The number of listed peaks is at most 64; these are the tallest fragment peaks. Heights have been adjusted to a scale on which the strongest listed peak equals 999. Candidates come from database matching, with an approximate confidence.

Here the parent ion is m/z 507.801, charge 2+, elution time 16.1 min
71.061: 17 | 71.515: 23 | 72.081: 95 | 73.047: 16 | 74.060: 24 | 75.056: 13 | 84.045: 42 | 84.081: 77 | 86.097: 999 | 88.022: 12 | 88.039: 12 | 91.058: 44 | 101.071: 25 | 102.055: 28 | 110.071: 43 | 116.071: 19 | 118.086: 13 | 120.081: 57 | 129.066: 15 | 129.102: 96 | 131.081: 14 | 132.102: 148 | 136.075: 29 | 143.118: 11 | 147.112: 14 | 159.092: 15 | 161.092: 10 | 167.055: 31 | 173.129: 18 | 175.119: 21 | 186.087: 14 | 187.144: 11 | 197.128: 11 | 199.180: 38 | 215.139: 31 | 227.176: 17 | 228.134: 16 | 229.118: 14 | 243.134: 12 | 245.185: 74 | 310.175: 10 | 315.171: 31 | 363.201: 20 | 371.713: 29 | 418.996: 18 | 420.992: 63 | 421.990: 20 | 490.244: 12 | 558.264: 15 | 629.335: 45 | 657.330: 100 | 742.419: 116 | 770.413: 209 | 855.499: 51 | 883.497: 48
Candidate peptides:
1. GQERSVILI (90%)
2. NASRDIIIL (5%)
The fragments do not clearly separate these candidates.
Modified residues: none
Theoretical neutral mass: 1013.5869 Da
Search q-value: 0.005
From protein: Helicase MOV-10 (MOV10, Q9HCE1)
Residues: 870-878
Organism: Homo sapiens
Identified fragments under the best match:
72.081: imm(V)
84.045: imm(E-H2O)
86.097: imm(L/I)
101.071: imm(Q)
102.055: imm(E)
132.102: y1
186.087: b2
227.176: y2-H2O
245.185: y2
558.264: b5
629.335: a6
657.330: b6
742.419: a7
770.413: b7
855.499: a8
883.497: b8

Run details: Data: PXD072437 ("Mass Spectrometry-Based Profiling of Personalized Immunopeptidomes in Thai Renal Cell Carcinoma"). The origin of the sample is Homo sapiens. Sample conditions: material: kidney tumour tissue; clinical group: renal cell carcinoma; extract: HLA class I immunopeptides (W6/32 immunoprecipitation); fraction: 5. Enzyme field: none; sample not digested. The instrument was Q Exactive HF.